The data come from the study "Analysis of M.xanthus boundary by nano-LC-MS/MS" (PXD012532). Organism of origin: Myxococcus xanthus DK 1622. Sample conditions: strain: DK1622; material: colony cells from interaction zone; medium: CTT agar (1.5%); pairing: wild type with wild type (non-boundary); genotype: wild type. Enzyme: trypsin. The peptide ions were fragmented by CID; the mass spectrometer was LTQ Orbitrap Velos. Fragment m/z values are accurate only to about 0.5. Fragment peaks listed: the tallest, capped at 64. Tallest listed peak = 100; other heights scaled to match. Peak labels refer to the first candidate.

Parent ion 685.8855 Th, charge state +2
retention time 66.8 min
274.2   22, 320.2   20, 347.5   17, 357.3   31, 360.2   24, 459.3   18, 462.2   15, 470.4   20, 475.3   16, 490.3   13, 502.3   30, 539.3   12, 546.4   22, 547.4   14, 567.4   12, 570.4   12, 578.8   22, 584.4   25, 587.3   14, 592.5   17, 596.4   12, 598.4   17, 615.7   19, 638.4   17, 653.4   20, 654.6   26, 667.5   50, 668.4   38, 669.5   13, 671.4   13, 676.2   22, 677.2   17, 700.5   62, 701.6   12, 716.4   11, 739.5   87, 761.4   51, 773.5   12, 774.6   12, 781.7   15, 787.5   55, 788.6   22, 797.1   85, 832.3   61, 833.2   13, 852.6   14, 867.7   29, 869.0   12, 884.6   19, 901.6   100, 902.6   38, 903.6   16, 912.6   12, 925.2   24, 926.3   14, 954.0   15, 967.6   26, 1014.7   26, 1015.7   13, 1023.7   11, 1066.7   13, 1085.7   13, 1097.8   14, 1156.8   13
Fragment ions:
y2 +VR	274.2
y4 +TD	490.3
y6 +PL	700.5
y7 +S	787.5
y8 +N	901.6
y9 +L	1014.7
y10 +A	1085.7
y11 +A	1156.8
b4	357.3
b5 +L	470.4
b6 +N	584.4
b7 +S	671.4
b11	1097.8
y8-NH3	884.6
b6-NH3	567.4
b7-H2O	653.4
y6+i	701.6
y7+i	788.6
y8+i	902.6
y9+i	1015.7
Match: ITAALNSPLTDVR, 99%
Molecular formula: C59H103N17O20; Calculated mass: 1369.7565 Da; Error: -0.1 ppm; Share of listed intensity explained: 35%; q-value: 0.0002